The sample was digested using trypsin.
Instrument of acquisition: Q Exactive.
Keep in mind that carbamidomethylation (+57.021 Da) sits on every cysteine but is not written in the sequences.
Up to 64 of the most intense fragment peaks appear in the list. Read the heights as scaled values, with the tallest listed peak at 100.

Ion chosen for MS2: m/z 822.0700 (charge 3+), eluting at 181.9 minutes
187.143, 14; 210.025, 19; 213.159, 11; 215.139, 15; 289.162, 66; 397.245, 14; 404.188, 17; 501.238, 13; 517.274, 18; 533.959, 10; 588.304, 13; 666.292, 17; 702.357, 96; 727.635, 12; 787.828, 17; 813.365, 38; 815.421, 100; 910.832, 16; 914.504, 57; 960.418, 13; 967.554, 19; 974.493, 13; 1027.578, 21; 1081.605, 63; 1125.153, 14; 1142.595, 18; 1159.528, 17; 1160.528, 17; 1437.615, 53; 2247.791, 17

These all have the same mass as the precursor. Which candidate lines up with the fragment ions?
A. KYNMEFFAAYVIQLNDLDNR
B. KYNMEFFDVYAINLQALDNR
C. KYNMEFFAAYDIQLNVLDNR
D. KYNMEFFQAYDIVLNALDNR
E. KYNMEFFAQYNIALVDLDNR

It's D: KYNMEFFQAYDIVLNALDNR.

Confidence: 0.99
Assignments:
702.36 y6
289.16 y2
914.50 y8
1437.62 b11
813.37 b6
1027.58 y9
517.27 y4
1142.60 y10
666.29 b5
1160.53 b9 isotope
404.19 y3
1159.53 b9
960.42 b7
588.30 y5
213.16 int(IV)